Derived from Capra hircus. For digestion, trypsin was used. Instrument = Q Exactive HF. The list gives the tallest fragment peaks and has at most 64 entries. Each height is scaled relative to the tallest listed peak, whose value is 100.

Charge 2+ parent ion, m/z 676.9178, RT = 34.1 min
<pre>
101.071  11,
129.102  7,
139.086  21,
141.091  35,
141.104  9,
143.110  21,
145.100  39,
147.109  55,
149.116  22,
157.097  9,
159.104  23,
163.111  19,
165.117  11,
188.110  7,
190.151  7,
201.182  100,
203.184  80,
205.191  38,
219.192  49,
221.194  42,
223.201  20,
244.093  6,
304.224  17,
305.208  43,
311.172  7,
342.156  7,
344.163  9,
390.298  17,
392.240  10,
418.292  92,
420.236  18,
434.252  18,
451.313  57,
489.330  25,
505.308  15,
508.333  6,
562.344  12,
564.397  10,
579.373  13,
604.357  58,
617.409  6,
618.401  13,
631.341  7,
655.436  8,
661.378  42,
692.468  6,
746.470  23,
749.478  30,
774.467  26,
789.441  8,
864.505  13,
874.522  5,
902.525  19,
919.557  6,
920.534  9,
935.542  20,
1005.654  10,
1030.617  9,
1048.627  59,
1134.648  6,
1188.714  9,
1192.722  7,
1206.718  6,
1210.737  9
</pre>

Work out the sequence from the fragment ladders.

Precursor record: m/z 676.9178 | charge 2+ | neutral mass 1351.821 Da.

y series, C-terminal residue first, counted from water plus a proton (19.018):
y1 451.313: +432.295 = K(+304.21)
y2 579.373: +128.060 = Q
y4 749.478: +170.105 = a gap that could be A + V, or G + L/I
y5 864.505: +115.027 = D
y6 935.542: +71.037 = A
Subtracting the last y ion from MH+: 417.29 = L/I with the terminal +304.21

Reading the b ions from the N-terminus, with a proton (1.007) as the start:
b1 418.292: +417.285 = L/I with the terminal +304.21
b2 489.330: +71.038 = A
b3 604.357: +115.027 = D
b4 661.378: +57.021 = G
b5 774.467: +113.089 = L/I
b6 902.525: +128.058 = Q
Subtract the last b ion from the whole peptide (MH+, less water): 432.29 = K(+304.21)

Spectrum assigned to [iTRAQ8plex]-LADGLQK[iTRAQ8plex] (calc. 1351.828 Da). Note that the steps do not separate L from I.

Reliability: almost certain
Peaks accounted for: 101.071: immonium Q | 244.093: int. ADG | 305.208: tag ion | 390.298: a1 | 418.292: b1 | 451.313: y1 | 489.330: b2 | 562.344: y2-NH3 | 579.373: y2 | 604.357: b3 | 661.378: b4 | 746.470: a5 | 749.478: y4 | 774.467: b5 | 864.505: y5 | 874.522: a6 | 902.525: b6 | 935.542: y6